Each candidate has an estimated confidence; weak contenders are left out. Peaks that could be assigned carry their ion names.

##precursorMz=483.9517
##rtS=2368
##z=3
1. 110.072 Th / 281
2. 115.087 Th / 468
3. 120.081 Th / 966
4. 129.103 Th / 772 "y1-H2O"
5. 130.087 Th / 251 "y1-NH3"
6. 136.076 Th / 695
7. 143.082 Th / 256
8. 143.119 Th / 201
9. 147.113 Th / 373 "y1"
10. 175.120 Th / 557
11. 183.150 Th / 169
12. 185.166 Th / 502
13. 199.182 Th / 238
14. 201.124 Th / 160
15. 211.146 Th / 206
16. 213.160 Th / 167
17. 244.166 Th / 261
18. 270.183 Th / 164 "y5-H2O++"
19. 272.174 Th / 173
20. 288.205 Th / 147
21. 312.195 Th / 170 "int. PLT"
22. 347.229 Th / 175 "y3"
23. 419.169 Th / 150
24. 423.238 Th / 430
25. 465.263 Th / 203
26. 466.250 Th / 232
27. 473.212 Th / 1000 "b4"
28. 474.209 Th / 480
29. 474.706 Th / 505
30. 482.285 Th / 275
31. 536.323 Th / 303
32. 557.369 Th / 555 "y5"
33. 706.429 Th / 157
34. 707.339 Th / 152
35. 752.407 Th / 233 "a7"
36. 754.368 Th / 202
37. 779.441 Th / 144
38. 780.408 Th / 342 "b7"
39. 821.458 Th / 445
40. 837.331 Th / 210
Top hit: SRDNPPLLPLTVK [very likely, 90%]
Modified residues: none; Formula: C65H112N18O19; Calculated mass: 1448.8351 Da; Mass error: -1.3 ppm; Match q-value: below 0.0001; Measured neutral mass: 1448.833 Da

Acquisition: The protease here was trypsin. The experiment used HCD for fragmentation.